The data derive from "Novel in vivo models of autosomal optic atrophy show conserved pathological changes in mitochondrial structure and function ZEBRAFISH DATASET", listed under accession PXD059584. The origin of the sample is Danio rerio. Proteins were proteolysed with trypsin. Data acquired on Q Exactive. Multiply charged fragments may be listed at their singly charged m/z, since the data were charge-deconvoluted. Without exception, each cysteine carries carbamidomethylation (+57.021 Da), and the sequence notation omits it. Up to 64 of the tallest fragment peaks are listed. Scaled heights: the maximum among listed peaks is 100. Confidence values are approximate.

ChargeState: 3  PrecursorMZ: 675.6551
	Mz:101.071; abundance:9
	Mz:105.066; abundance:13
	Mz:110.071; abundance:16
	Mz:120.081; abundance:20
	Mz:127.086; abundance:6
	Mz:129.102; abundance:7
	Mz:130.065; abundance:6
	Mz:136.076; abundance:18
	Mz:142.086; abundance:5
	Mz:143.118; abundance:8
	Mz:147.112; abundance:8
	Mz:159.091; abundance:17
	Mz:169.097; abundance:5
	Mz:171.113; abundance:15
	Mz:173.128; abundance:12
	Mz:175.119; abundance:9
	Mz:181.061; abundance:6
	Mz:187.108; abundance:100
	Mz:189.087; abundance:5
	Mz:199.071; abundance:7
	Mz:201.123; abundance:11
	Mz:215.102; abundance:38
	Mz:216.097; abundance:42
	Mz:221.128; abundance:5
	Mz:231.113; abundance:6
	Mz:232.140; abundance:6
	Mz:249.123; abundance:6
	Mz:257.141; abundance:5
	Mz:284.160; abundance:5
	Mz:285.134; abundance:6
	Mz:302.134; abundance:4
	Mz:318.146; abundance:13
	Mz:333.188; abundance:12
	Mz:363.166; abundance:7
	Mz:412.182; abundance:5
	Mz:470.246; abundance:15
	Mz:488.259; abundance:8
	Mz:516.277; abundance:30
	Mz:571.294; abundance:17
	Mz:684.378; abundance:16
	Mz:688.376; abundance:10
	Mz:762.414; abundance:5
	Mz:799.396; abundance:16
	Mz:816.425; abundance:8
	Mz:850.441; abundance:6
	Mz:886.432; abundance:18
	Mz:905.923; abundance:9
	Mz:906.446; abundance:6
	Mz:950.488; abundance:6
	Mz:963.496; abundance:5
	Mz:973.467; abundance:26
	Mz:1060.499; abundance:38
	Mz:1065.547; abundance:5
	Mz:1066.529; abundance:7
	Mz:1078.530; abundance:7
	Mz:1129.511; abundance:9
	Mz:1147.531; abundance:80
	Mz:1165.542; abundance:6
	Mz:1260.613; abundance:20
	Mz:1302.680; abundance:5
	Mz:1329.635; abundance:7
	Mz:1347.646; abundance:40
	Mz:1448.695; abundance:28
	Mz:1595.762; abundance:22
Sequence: DVSQFTSLSSSSDLTHTGR
Estimated probability: 0.99
Mods: none; Formula: C83H133N25O34; Monoisotopic mass: 2023.9447 Da; Cleavages seen: 16 of 18; Source protein: Chondroitin sulfate proteoglycan 5 isoform X1 (cspg5a, A0A8M3B1Y9); Protein positions: 63-81; Species: Danio rerio; Cleavage: one end was not made by the enzyme; Order not shown by the fragments: D1-V2, S12-D13
Peak labels:
175.119,y1
232.140,y2
333.188,y3
470.246,y4
571.294,y5
684.378,y6
886.432,y8
973.467,y9
1060.499,y10
1147.531,y11
1260.613,y12
1347.646,y13
1448.695,y14
1595.762,y15
905.923,y17 2+
215.102,b2
302.134,b3
1129.511,y11-H2O
1329.635,y13-H2O
412.182,b4-H2O
187.108,a2
173.128,int. SL-CO
189.087,int. TS
201.123,int. SL
216.097,int. SQ
221.128,int. FT-CO
231.113,int. FT-H2O
249.123,int. FT
363.166,int. SQF
101.071,immonium Q
110.071,immonium H
120.081,immonium F